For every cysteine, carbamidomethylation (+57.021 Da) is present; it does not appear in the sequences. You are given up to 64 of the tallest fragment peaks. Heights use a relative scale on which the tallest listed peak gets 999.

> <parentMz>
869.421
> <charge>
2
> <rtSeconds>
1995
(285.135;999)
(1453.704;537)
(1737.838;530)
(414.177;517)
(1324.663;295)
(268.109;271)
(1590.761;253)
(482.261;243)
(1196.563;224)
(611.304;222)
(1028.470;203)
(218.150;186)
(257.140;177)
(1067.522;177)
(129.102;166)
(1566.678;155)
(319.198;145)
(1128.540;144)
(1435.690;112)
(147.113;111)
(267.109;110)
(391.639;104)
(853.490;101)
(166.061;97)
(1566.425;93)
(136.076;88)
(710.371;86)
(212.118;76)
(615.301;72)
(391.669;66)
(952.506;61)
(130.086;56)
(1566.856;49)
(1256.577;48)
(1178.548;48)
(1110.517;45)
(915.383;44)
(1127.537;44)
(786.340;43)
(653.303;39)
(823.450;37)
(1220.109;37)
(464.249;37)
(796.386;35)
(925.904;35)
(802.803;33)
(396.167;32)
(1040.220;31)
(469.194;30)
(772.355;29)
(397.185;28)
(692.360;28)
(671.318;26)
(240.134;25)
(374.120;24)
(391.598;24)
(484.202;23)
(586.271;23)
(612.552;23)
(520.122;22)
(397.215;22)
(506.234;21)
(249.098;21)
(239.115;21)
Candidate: FHEKEDELVEYTAK
Confidence: 0.99
Competing matches: -
Cleavages seen: 13 of 13
Protein match: Isoleucine--tRNA ligase (ileS, A0AAE6ITW3)
Location: 898-911
Neutral mass: 1736.827 Da
Order taken from the database: none
Identified fragments:
y1: 147.113
y2: 218.150
y3: 319.198
y4: 482.261
y5: 611.304
y6: 710.371
y7: 823.450
y8: 952.506
y9: 1067.522
y10: 1196.563
y11: 1324.663
y12: 1453.704
y13: 1590.761
b2: 285.135
b3: 414.177
b5: 671.318
b6: 786.340
b7: 915.383
b8: 1028.470
b9: 1127.537
b10: 1256.577
y1-H2O: 129.102
y1-NH3: 130.086
y4-H2O: 464.249
y6-H2O: 692.360
y10-H2O: 1178.548
y12-H2O: 1435.690
b3-H2O: 396.167
b5-H2O: 653.303
b9-NH3: 1110.517
a2: 257.140
p: 1737.838
HE-CO internal: 239.115
HE-H2O internal: 249.098
HE internal: 267.109
EDE internal: 374.120
immonium Y: 136.076

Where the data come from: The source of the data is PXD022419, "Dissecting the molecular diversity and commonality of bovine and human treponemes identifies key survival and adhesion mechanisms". Recorded for this sample: organism: Treponema phagedenis; material: cell pellet. The protein sample was treated with trypsin for digestion. Instrument for these spectra: Q Exactive.